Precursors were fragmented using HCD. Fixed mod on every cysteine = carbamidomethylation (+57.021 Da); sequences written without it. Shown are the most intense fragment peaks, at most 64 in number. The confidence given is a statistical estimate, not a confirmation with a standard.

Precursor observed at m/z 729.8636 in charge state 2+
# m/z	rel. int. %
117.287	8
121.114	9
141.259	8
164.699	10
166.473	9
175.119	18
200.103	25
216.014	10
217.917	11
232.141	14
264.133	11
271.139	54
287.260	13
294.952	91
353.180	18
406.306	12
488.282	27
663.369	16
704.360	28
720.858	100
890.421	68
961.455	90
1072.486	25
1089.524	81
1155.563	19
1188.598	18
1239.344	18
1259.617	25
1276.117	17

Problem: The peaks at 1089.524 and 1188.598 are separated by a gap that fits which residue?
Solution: It works out to 99.074, which fits valine (V) (residue mass 99.068).

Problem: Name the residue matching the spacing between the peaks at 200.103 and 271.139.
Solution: Measured gap 71.036 versus residue mass 71.037: a match to alanine (A).

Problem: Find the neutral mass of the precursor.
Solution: (m/z − 1.00728) × 2 = 1457.713 Da.

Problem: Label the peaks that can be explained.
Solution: 175.119: y1, 488.282: y4, 704.360: y6, 890.421: y8, 961.455: y9, 1089.524: y10, 1188.598: y11, 1259.617: y12, 200.103: b2, 271.139: b3, 1072.486: y10-NH3, 353.180: b4-NH3, 720.858: precursor-H2O 2+

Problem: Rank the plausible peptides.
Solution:
- QAAVQAADTDEALR: confident, 99%